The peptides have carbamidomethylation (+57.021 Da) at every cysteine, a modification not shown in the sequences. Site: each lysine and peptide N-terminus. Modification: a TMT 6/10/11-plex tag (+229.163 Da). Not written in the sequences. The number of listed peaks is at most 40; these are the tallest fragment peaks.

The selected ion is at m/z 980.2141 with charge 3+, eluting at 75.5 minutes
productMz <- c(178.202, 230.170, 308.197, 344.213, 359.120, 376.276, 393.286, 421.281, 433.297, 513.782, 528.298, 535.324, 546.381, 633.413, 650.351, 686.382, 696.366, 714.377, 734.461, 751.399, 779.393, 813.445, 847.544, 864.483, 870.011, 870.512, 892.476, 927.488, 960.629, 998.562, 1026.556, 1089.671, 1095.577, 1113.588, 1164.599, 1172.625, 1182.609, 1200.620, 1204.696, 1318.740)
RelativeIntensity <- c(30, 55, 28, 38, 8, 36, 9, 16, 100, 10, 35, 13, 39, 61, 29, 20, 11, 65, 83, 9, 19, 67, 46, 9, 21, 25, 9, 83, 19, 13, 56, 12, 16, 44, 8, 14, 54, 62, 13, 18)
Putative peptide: NPSWVNVSSPPLLNDELLTSLGK
Certainty: 99%
Other possibilities: none
Mods: only the fixed ones | Formula: C127[13C]8H218N30[15N]2O40 | Monoisotopic mass: 2937.6217 Da | Mass error: -0.4 ppm | Intensity explained: 92% | Bonds covered: 18 of 22 | Measured neutral mass: 2937.620 Da | Residues whose order the peaks leave open: P2-S3, P10-L13
Annotation:
| m/z | ion |
|---|---|
| 433.297 | y(2) |
| 734.461 | y(5) |
| 927.488 | b(6) |
| 813.445 | b(5) |
| 714.377 | b(4) |
| 1200.620 | b(9) |
| 633.413 | y(4) |
| 1026.556 | b(7) |
| 230.170 | whole tag |
| 1182.609 | b(9)-H2O |
| 847.544 | y(6) |
| 1113.588 | b(8) |
| 546.381 | y(3) |
| 344.213 | b(1) |
| 376.276 | y(1) |
| 528.298 | b(3) |
| 650.351 | internal PPLLND |
| 308.197 | internal PPL |
| 870.512 | y(14)++ M+1 |
| 870.011 | y(14)++ |
| 686.382 | a(4) |
| 960.629 | y(7) |
| 1318.740 | y(10) |
| 1095.577 | b(8)-H2O |
| 421.281 | internal PPLL |
| 1172.625 | a(9) |
| 535.324 | internal PPLLN |
| 1204.696 | y(9) |
| 998.562 | a(7) |
| 1089.671 | y(8) |
| 696.366 | b(4)-H2O |
| 359.120 | internal NDE |

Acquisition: Sample organism: Mus musculus. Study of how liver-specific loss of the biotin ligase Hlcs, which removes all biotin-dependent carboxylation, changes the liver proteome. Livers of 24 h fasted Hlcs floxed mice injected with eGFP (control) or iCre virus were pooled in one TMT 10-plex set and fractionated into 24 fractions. Liver lysed in 8 M urea/TEAB, digested with LysC and trypsin, TMT 10-plex labelled, basic pH reverse-phase fractionation into 24 fractions, each run 2 h on Easy nLC 1200 with Orbitrap Fusion Lumos, HCD MS2. Recorded for this sample: run type: fraction series; material: liver; genotype: Hlcs floxed; time: 24 h fasted; tmt mix: eGFP-injected control and iCre-injected Hlcs liver knockout; fraction: 11. The sample was digested using trypsin. For these measurements the instrument was Orbitrap Fusion Lumos and fragmentation was done by HCD.